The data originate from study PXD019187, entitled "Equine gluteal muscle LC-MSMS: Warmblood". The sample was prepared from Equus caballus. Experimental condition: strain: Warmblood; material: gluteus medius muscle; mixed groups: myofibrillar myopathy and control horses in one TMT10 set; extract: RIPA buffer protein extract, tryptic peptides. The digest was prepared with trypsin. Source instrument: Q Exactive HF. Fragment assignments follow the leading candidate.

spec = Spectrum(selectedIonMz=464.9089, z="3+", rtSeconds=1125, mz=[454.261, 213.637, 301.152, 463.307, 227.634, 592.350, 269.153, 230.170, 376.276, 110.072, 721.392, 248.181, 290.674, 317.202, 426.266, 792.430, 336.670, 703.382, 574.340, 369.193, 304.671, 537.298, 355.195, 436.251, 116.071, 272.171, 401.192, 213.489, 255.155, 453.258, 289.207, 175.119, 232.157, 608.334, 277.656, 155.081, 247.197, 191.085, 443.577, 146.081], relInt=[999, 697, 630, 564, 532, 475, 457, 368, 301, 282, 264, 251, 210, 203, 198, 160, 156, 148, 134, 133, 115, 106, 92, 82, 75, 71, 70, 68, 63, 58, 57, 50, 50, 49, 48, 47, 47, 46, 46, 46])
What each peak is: 454.261 = b(2); 301.152 = b(3) 2+; 463.307 = y(2); 227.634 = b(2) 2+; 592.350 = y(3); 230.170 = intact tag; 376.276 = y(1); 110.072 = imm H; 721.392 = y(4); 317.202 = b(1); 426.266 = a(2); 792.430 = y(5); 336.670 = b(4) 2+; 703.382 = y(4)-H2O; 574.340 = y(3)-H2O; 537.298 = b(3)-CH4SO; 436.251 = b(2)-H2O; 401.192 = b(5) 2+; 289.207 = a(1); 232.157 = y(2) 2+; 608.334 = b(4)-CH4SO; 443.577 = precursor-CH4SO 3+
Interpretation: (+229.16)-SHM(+15.99)AEESK(+229.16) [very strong]
PTMs: a TMT 6/10/11-plex tag on the N-terminus, oxidation on M3 and a TMT 6/10/11-plex tag on K8; Monoisotopic mass: 1391.7121 Da; Precursor error: -5.2 ppm; Backbone bonds with an ion: 7 of 7; Order not shown by the fragments: none